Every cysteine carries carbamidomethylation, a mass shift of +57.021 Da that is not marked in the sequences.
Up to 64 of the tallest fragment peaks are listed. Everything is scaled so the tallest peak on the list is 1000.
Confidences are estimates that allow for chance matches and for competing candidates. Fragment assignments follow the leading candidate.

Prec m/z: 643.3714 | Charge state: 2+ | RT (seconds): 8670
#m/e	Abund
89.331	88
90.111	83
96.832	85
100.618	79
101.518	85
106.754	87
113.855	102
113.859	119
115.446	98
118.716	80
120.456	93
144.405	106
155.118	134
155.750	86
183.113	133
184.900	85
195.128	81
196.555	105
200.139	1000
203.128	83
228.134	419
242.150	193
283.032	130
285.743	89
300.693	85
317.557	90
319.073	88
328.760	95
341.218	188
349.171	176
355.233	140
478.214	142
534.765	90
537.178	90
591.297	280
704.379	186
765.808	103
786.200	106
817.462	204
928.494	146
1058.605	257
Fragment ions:
200.139  a(2)
228.134  b(2)
591.297  y(5)
1058.605  y(9)
817.462  y(7)
242.150  int(LQ)
341.218  b(3)
704.379  y(6)
349.171  y(3)
928.494  y(8)-NH3
478.214  y(4)
355.233  int(LLQ)
Peptide matches:
#1 NLLQLLLESDK, probability 99%
Modified residues: none; Formula: C57H100N14O19; Calculated monoisotopic mass: 1284.7289 Da; Precursor error: -0.5 ppm; Share of listed intensity explained: 55%; Bond coverage: 7 of 10; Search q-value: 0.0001

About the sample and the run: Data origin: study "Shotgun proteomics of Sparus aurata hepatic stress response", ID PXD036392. Taxonomy: Sparus aurata. Conditions of this sample: material: liver; trial: net handling; time: 45 days. Enzyme used for proteolysis: trypsin. The data come from Q Exactive.